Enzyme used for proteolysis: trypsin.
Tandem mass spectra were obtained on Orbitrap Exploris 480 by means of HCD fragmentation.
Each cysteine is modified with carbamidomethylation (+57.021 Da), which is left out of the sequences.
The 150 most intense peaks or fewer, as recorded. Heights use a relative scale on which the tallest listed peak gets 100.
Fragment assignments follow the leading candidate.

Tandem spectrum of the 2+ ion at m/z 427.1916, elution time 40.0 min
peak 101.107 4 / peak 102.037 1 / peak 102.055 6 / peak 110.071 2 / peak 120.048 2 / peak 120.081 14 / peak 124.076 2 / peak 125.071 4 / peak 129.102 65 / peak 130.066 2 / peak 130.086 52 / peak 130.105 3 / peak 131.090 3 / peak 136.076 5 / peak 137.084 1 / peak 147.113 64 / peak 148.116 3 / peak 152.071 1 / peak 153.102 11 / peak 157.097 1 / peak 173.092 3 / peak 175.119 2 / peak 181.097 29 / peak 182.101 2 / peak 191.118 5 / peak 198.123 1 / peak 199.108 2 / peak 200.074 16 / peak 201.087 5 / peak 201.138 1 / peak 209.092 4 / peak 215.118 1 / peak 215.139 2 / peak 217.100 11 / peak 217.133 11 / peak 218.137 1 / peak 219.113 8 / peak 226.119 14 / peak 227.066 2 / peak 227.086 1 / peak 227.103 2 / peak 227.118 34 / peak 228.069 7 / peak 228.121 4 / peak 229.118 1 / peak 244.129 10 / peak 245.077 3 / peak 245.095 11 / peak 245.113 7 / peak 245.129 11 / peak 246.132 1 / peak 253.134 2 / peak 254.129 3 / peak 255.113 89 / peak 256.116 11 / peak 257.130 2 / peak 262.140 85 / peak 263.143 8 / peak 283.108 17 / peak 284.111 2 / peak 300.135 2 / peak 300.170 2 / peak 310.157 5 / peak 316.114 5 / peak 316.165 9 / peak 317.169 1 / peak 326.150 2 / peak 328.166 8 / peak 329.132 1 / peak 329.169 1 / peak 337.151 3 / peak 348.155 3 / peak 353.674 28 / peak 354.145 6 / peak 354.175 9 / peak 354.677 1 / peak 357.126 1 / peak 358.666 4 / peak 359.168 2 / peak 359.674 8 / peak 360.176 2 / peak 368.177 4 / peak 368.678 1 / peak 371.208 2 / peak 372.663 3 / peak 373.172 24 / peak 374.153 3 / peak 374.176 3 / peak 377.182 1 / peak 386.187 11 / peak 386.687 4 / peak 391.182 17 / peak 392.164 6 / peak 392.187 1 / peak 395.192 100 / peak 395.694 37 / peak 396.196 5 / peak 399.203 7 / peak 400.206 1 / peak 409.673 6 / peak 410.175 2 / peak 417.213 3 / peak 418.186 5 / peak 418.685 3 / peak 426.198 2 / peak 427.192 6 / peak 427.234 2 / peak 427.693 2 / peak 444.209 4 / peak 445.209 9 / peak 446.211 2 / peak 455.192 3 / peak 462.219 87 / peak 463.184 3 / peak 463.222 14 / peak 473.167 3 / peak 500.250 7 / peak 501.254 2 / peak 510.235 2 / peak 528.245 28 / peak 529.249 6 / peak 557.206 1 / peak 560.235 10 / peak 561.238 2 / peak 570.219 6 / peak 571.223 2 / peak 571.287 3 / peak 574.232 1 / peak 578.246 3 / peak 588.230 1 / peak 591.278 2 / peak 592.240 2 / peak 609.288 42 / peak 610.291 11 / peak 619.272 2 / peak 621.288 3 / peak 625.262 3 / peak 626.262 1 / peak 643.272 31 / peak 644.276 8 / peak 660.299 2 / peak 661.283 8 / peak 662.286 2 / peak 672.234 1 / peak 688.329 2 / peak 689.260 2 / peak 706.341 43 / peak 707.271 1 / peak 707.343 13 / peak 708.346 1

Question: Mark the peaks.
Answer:
* 147.113 = y1
* 262.140 = y2
* 391.182 = y3
* 462.219 = y4
* 609.288 = y5
* 706.341 = y6
* 353.674 = y6^2
* 245.095 = b2
* 392.164 = b3
* 592.240 = b5
* 707.271 = b6
* 129.102 = y1-18
* 130.086 = y1-17
* 244.129 = y2-18
* 245.113 = y2-17
* 373.172 = y3-18
* 444.209 = y4-18
* 591.278 = y5-18
* 688.329 = y6-18
* 181.097 = b2-64
* 227.086 = b2-18
* 328.166 = b3-64
* 374.153 = b3-18
* 399.203 = b4-64
* 528.245 = b5-64
* 574.232 = b5-18
* 643.272 = b6-64
* 689.260 = b6-18
* 120.048 = a1
* 217.100 = a2
* 395.192 = precursor-64^2
* 418.186 = precursor-18^2
* 427.192 = precursor^2
* 173.092 = int AE-28
* 191.118 = int FA-28
* 201.087 = int AE
* 217.133 = int PF-28
* 219.113 = int FA
* 227.066 = int ED-18
* 245.077 = int ED
* 245.129 = int PF
* 316.114 = int AED
* 316.165 = int PFA
* 348.155 = int FAE
* 445.209 = int PFAE
* 463.184 = int FAED
* 560.235 = int PFAED
* 101.107 = immonium K
* 102.055 = immonium E
* 120.081 = immonium F
* 130.105 = y1-18 M+1
* 131.090 = y1-17 M+1
* 148.116 = y1 M+1
* 182.101 = b2-64 M+1
* 218.137 = int PF-28 M+1
* 246.132 = int PF M+1
* 263.143 = y2 M+1
* 317.169 = int PFA M+1
* 329.169 = b3-64 M+1
* 354.175 = y6^2 M+1
* 354.677 = y6^2 M+2
* 374.176 = y3-18 M+1
* 392.187 = y3 M+1
* 395.694 = precursor-64^2 M+1
* 396.196 = precursor-64^2 M+2
* 400.206 = b4-64 M+1
* 418.685 = precursor-18^2 M+1
* 427.693 = precursor^2 M+1
* 446.211 = int PFAE M+1
* 463.222 = y4 M+1
* 529.249 = b5-64 M+1
* 561.238 = int PFAED M+1
* 610.291 = y5 M+1
* 644.276 = b6-64 M+1
* 707.343 = y6 M+1
* 708.346 = y6 M+2

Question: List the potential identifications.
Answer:
  M[Oxidation]PFAEDK - 0.99

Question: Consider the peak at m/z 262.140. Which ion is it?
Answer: m/z 262.140, ion y2, the last 2 residues (DK), charge 1+.

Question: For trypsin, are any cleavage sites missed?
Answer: The peptide contains none.

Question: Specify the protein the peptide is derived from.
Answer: Mitochondrial antiviral-signaling protein (MAVS, Q7Z434), residues 1 to 7.